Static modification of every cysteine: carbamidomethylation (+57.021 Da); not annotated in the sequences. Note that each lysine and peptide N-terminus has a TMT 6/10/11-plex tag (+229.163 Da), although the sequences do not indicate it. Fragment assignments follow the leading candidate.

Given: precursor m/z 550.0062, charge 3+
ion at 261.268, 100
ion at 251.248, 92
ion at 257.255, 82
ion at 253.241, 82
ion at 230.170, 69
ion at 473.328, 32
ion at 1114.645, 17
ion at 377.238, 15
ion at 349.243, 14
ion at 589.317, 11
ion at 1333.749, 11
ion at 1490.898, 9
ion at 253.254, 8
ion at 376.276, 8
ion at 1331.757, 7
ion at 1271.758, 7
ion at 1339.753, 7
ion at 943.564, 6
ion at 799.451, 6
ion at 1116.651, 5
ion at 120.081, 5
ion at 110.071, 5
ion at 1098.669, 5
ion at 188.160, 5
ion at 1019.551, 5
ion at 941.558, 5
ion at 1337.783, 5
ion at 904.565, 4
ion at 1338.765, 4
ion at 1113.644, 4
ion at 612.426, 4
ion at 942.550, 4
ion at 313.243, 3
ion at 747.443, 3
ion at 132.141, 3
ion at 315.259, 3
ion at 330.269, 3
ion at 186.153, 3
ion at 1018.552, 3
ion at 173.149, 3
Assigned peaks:
intact tag	230.17
y2	473.33
b1	377.24
a1	349.24
b3	589.32
y1	376.28
imm F	120.08
Top hit: FPDTQKPK [probable]
Modified residues: only the fixed ones | Molecular formula: C68[13C]12H129N14[15N]3O19 | Calculated monoisotopic mass: 1646.9964 Da | Mass error: +0.2 ppm | Matched intensity: 23% | Bonds covered: 4 of 7 | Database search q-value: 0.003 | Protein match: Nucleolin (MGAL_10B047439, A0A8B6EPX2) | Protein positions: 454-461 | Protein's organism: Mytilus galloprovincialis | Observed mass: 1646.997 Da

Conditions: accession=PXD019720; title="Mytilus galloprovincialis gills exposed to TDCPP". Sample origin: Mytilus galloprovincialis. Recorded for this sample: run type: fraction series; material: gills; mixed conditions: control, solvent control (acetone) and TDCPP 10 µg/L at 7 and 28 days; extract: high pH reversed-phase peptide fraction; fraction: fraction 6. Protein digestion was performed with trypsin. The experiment used LTQ Orbitrap Elite as its mass spectrometer.